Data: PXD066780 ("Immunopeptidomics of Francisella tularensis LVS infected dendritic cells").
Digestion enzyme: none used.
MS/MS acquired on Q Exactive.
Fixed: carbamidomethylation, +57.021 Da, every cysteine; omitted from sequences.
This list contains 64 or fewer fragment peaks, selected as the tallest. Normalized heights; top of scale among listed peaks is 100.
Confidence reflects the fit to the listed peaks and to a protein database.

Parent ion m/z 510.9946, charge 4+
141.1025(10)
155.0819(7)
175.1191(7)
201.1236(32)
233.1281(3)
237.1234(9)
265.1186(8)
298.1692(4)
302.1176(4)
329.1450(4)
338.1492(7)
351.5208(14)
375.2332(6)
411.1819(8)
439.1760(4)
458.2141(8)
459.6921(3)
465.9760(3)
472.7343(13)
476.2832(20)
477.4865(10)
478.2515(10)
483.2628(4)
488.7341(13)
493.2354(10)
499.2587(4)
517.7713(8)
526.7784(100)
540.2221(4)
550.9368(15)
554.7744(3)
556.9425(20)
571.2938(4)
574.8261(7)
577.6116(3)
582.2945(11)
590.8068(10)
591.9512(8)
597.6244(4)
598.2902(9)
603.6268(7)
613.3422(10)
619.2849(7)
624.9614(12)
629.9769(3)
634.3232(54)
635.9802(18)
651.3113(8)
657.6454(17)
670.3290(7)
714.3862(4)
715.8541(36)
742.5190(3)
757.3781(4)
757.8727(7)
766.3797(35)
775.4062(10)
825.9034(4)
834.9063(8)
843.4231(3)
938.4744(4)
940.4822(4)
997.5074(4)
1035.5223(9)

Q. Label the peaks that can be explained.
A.
375.23,y3 +RLS
478.25,y8^2+
526.78,y9^2+ +P
351.52,y9^3+
590.81,y10^2+ +Q
634.32,y11^2+ +S
715.85,y12^2+ +Y
766.38,y13^2+ +T
834.91,y14^2+ +H
556.94,y14^3+
624.96,y16^3+ +GM[+15.9949]
493.24,y17^4+ +P
201.12,y2-H2O
775.41,y7-NH3
938.47,y8-NH3
1035.52,y9-NH3
517.77,y9-H2O^2+
582.29,y10-NH3^2+
757.38,y13-H2O^2+
757.87,y13-NH3^2+
825.90,y14-H2O^2+
141.10,a2
155.08,PG internal
237.12,TY-CO internal
265.12,TY internal
302.12,PGM[+15.9949] internal
439.18,PGM[+15.9949]H internal
540.22,PGM[+15.9949]HT internal

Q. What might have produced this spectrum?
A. APGM[+15.9949]HTYSQPYSSRSRLS
Confidence in the match: very high